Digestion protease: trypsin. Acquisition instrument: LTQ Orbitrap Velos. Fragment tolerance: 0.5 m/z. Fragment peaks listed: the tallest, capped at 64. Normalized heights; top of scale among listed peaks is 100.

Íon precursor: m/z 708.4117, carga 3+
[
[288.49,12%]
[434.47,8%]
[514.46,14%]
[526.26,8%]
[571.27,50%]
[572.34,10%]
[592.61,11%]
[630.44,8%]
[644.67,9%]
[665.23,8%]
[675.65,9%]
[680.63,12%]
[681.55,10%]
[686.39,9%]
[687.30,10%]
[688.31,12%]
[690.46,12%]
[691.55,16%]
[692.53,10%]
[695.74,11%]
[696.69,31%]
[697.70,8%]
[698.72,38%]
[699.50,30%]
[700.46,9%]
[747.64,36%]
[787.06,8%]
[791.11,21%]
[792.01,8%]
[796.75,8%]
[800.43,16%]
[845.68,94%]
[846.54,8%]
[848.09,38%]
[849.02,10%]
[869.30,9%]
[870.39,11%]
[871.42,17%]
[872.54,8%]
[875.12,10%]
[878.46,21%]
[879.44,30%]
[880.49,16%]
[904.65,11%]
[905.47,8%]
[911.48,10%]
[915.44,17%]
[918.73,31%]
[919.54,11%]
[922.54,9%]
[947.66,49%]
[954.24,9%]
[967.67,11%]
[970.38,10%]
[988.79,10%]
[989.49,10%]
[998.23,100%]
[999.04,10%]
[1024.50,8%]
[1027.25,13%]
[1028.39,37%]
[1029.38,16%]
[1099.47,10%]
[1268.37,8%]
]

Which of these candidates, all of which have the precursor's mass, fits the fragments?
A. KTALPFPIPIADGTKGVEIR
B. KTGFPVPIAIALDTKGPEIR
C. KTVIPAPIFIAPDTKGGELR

Selected: B, KTGFPVPIAIALDTKGPEIR.

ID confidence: 0.99
Assignments: b4 (434.47); y4 (514.46); y5 (571.27); y5 M+1 (572.34); b6 (630.44); y13^2+ (698.72); y14^2+ (747.64); y7 (800.43); y16^2+ (845.68); b9 (911.48); y8 (915.44); b18^2+ (918.73); y18^2+ (947.66); y19^2+ (998.23); b10 (1024.50); y9 (1028.39); y9 M+1 (1029.38); y10 (1099.47)